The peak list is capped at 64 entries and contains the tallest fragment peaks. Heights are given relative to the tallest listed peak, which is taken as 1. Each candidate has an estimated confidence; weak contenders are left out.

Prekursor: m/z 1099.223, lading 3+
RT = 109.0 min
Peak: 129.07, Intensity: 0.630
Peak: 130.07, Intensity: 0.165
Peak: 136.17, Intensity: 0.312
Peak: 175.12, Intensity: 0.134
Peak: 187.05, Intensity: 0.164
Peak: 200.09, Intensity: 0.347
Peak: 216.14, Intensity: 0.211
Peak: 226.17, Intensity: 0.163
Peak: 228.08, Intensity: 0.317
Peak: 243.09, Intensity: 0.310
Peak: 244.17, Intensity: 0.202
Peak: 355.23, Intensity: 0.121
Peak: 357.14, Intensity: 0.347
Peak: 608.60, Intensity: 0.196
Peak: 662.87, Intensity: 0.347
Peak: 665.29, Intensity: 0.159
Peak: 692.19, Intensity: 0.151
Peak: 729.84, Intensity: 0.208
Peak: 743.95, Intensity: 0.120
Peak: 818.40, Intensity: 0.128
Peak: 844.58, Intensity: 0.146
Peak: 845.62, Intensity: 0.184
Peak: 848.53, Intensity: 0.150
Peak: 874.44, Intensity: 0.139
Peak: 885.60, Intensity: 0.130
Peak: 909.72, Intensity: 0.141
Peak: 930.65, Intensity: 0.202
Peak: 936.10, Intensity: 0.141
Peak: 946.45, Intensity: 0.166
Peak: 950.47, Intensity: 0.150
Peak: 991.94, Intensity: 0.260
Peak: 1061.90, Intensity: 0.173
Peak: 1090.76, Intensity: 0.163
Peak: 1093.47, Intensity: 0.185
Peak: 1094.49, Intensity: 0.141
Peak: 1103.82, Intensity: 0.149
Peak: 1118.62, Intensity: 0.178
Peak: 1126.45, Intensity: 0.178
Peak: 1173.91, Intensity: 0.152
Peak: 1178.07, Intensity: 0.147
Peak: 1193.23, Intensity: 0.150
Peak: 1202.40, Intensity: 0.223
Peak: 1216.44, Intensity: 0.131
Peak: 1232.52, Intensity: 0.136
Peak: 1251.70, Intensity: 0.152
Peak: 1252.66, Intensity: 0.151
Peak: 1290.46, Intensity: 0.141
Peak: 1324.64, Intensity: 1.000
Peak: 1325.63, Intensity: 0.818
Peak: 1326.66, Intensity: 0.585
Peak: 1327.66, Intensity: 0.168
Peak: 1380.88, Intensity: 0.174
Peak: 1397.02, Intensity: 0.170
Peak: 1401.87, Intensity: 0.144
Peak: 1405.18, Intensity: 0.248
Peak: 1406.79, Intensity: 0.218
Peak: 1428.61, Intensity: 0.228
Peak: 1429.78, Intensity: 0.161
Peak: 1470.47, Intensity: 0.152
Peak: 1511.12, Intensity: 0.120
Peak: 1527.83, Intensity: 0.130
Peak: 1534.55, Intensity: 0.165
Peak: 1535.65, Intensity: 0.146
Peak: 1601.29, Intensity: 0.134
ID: unidentified
Observed mass: 3294.647 Da

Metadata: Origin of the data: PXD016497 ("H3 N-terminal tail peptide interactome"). The biological material was derived from Xenopus laevis. Recorded for this sample: material: egg extract; extract: biotinylated H3.3 N-terminal tail peptide pull-down, streptavidin beads. The peptides come from proteins digested with trypsin. Instrument: Orbitrap Fusion; fragmentation: HCD. Fragments were measured at unit resolution, so match them within 0.5 m/z.